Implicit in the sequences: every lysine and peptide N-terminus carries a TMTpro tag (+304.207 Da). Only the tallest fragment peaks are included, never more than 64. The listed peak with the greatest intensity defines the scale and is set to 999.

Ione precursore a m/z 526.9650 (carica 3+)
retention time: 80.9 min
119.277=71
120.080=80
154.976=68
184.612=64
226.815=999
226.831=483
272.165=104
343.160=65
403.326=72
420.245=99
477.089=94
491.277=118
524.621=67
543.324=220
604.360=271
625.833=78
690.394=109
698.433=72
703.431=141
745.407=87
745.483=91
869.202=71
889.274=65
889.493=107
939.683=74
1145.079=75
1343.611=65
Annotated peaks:
m/z 543.32: y5
m/z 272.17: y5^2
m/z 690.39: y6
m/z 420.25: b1
m/z 491.28: b2
m/z 604.36: b3
m/z 703.43: b4
m/z 889.49: b6
m/z 120.08: imm(F)
Match: DALVADFPGLTR, 99%
Chemical formula: C65[13C]7H116N16[15N]2O21
Explained intensity: 32%
Bonds covered: 6 of 11
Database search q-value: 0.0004
Measured neutral mass: 1577.873 Da
Stretches of unproven order: A5-D6, P8-R12

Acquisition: The digestion used trypsin. Data were collected on Orbitrap Fusion Lumos.